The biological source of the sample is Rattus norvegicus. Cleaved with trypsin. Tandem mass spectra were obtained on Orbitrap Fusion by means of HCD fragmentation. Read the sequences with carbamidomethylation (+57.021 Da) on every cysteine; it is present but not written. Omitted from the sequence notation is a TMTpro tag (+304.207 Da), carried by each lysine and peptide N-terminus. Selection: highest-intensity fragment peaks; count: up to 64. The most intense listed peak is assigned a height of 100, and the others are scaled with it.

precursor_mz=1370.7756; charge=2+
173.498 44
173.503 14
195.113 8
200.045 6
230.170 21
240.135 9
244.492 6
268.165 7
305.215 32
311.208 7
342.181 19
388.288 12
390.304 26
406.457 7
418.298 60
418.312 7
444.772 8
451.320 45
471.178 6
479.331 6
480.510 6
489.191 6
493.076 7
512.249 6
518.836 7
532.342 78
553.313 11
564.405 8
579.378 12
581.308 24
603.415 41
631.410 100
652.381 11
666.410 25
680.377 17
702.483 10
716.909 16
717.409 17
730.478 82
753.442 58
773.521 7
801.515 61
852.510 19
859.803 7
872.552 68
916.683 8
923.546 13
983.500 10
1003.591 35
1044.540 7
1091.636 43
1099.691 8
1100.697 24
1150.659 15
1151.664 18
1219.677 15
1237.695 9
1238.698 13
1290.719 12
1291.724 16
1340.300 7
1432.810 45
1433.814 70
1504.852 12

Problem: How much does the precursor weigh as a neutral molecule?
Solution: 2739.537 Da, calculated as (m/z − 1.00728) × 2.

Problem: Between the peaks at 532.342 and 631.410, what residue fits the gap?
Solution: Gap 99.068: valine (V), residue mass 99.068.

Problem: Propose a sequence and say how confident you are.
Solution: INVVAAMFSAPPFPAAVSSQK (prob. 0.99)

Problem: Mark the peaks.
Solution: b3 at 631.410; b4 at 730.478; b2 at 532.342; y11 13C at 1433.814; b6 at 872.552; b5 at 801.515; b1 at 418.298; y4 at 753.442; y11 at 1432.810; y1 at 451.320; y8 at 1091.636; a3 at 603.415; b7 at 1003.591; intact tag at 305.215; a1 at 390.304; y3 at 666.410; internal PPFPAA at 581.308; internal PPF at 342.181; y5 at 852.510; b8 13C at 1151.664; y11++ 13C at 717.409; y11++ at 716.909; b10-H2O 13C at 1291.724; b9-H2O at 1219.677; b8 at 1150.659; y9 at 1238.698; y6 at 923.546; y2 at 579.378; b10-H2O at 1290.719; a4 at 702.483; b9 at 1237.695; internal PAA at 240.135; internal PP at 195.113; a5 at 773.521

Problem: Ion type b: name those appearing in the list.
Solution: b1, b2, b3, b4, b5, b6, b7, b8 and b9.

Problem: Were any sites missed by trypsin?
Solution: Zero missed sites.

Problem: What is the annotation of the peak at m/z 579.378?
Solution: m/z 579.378 is identified as y2, representing the last 2 residues (QK), charge 1+.

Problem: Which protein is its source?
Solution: PH and SEC7 domain-containing protein 1 (Psd, Q9ESQ7), residues 489 to 509 (not unique: other genes encoding it, 1).